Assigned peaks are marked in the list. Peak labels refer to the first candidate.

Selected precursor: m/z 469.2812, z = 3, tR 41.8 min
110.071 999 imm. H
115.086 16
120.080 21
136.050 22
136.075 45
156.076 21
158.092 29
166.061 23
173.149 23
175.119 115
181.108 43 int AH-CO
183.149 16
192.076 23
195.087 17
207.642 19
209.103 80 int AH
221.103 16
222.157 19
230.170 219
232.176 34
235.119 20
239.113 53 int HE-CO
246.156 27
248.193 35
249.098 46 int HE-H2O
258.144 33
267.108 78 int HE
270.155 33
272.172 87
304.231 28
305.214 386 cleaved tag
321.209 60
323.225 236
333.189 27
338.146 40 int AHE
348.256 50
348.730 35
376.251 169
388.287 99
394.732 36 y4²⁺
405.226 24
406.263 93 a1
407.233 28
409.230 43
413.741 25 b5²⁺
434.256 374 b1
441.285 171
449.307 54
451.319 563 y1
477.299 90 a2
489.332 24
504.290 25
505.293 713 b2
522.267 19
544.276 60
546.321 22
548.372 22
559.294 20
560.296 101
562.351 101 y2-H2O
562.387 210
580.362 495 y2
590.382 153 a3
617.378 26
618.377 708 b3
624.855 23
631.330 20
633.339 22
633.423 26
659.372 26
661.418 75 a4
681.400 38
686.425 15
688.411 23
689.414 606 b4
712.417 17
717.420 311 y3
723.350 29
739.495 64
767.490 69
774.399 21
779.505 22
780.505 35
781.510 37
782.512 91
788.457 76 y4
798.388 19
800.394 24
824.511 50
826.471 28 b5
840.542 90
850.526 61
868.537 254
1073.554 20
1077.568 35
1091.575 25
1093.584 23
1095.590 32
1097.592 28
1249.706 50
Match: [TMTpro]-EALAHEK[TMTpro], near certain
PTMs: a TMTpro tag on the N-terminus and a TMTpro tag on K7
Formula: C50[13C]14H106N12[15N]4O18
Theoretical neutral mass: 1404.8222 Da
Precursor mass error: -0.3 ppm
Bond coverage: 6 of 6
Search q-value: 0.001
Neutral mass: 1404.822 Da

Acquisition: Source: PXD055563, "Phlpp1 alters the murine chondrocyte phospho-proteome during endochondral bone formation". The sample analysed here came from Mus musculus. The sample: material: chondrocytes; extract: total protein (unenriched); fraction: 11. Proteolysis was carried out with trypsin. Which instrument? Orbitrap Fusion Lumos.